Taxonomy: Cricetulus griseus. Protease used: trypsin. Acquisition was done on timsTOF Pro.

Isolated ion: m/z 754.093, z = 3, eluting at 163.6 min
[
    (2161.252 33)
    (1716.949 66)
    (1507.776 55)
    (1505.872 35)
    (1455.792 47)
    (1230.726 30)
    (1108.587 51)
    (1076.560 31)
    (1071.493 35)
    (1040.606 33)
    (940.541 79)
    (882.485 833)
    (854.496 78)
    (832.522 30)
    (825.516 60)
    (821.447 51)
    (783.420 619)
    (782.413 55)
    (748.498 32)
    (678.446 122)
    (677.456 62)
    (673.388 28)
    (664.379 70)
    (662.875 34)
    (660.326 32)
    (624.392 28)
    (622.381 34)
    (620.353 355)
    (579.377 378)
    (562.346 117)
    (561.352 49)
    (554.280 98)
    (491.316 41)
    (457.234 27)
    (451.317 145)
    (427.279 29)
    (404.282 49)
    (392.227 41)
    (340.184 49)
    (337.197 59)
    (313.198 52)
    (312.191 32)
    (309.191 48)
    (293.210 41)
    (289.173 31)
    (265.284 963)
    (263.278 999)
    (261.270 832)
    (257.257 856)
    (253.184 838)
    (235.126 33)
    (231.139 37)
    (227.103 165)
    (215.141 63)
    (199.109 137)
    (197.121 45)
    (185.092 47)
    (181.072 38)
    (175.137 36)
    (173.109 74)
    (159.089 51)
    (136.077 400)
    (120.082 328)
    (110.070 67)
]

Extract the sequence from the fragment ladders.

Since the precursor at m/z 754.093 has charge 3+, its neutral mass is 2259.257 Da.

y ions: C-terminus first, starting mass water plus a proton (19.018):
y1 451.317: +432.299 = K(+304.21)
y2 579.377: +128.060 = Q
y3 678.446: +99.069 = V
y4 825.516: +147.070 = F
y5 940.541: +115.025 = D
What is left from the last y ion to MH+: 1319.72 = an unread stretch

Take a proton (1.007) as the start and read the b series from the N-terminus:
b1 404.282: +403.275 = V with the terminal +304.21
b2 491.316: +87.034 = S
b3 620.353: +129.037 = E
b4 783.420: +163.067 = Y
b5 882.485: +99.065 = V
b7 1108.587: +226.102 = maybe E + P; order not shown

Between the cleavages of b 1108.587 and y 940.541, by the precursor mass: 212.14 = maybe L/I + V; order not shown

Result: [TMTpro]-VSEYV<gap 226.102><gap 212.14>DFVQK[TMTpro], incomplete where a mass is shown.

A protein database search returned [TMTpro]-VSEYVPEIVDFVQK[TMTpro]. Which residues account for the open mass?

PE accounts for the 226.102 gap (calc. 226.095).
IV accounts for the 212.14 gap (calc. 212.152).
The whole peptide comes to 2259.265 Da, against 2259.257 measured.

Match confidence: confident, 99%
Peak labels: imm. F (120.082); imm. Y (136.077); int. PEI (340.184); b1 (404.282); y1 (451.317); b2 (491.316); int. PEIVD (554.280); y2-17 (562.346); y2 (579.377); b3 (620.353); y3 (678.446); b4 (783.420); y4 (825.516); a5 (854.496); b5 (882.485); y5 (940.541); b7 (1108.587)